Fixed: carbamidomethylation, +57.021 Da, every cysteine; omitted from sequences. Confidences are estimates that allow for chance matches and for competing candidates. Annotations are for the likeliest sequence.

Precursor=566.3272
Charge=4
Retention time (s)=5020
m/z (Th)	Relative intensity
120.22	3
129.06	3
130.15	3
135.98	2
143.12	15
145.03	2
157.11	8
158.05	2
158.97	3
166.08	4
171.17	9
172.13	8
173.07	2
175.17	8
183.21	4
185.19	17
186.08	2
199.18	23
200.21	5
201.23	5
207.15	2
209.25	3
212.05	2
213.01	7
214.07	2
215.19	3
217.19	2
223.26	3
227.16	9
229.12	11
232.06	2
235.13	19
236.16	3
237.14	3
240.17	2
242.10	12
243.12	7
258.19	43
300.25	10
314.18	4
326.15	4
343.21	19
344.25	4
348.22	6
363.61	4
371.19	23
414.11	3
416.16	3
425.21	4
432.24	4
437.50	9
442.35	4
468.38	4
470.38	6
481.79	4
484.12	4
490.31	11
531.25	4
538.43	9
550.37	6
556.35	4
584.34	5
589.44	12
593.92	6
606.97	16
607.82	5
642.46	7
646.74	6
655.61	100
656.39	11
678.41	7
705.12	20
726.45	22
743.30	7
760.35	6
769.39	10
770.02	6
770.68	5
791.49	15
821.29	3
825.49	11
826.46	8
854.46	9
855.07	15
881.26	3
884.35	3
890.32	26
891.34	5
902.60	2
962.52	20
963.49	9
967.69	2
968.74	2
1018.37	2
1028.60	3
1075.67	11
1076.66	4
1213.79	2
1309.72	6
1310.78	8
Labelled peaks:
  175.17 y1
  343.21 y3
  490.31 y4
  589.44 y5
  726.45 y6
  825.49 y7
  962.52 y8
  481.79 y8++
  1075.67 y9
  538.43 y9++
  606.97 y10++
  1309.72 y11
  655.61 y11++
  437.50 y11+++
  705.12 y12++
  890.32 y16++
  145.03 b2
  258.19 b3
  371.19 b4
  157.11 y1-H2O
  229.12 y2-NH3
  240.17 b3-H2O
  769.39 y13++ or b15++
  854.46 b9 or y15++
  120.22 imm(F)
  963.49 y8 isotope
  1076.66 y9 isotope
Top candidate: SGLIIAGLEVPHLHVHVFPAR [very high]
Mods: none | Calculated mass: 2261.2797 Da | Bonds covered: 15 of 20

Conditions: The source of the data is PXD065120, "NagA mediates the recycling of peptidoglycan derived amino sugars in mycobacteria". The sample material stems from Mycolicibacterium smegmatis. The sample: material: whole cells; medium: Middlebrook 7H9; time: mid-exponential phase (OD600 0.8); genotype: wild type. enzyme=trypsin. Mass spectrometer: Orbitrap Fusion. Expect fragment mass errors of up to 0.5 m/z.